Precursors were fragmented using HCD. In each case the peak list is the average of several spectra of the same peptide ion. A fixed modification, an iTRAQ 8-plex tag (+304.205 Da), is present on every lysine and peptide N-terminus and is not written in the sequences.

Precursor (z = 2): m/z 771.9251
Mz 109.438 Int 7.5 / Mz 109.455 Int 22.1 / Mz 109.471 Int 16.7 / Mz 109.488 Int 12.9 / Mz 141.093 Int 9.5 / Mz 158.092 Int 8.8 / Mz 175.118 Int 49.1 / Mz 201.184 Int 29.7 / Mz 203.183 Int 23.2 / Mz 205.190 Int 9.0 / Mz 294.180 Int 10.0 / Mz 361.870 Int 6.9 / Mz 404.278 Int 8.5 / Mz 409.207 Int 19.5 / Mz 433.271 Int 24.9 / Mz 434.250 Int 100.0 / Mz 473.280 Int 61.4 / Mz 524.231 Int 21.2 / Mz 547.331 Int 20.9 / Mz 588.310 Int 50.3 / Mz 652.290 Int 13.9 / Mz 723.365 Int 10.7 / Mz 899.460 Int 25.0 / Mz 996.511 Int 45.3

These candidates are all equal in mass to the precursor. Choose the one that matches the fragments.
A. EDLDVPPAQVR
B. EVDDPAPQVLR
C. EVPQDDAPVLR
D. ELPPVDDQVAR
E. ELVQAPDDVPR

D

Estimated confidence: 0.99
Labelled peaks:
m/z 158.092: y1-17
m/z 175.118: y1
m/z 294.180: int. PPV
m/z 409.207: int. PPVD
m/z 434.250: b1
m/z 473.280: y4
m/z 524.231: int. PPVDD
m/z 547.331: b2
m/z 588.310: y5
m/z 652.290: int. PPVDDQ
m/z 899.460: y8
m/z 996.511: y9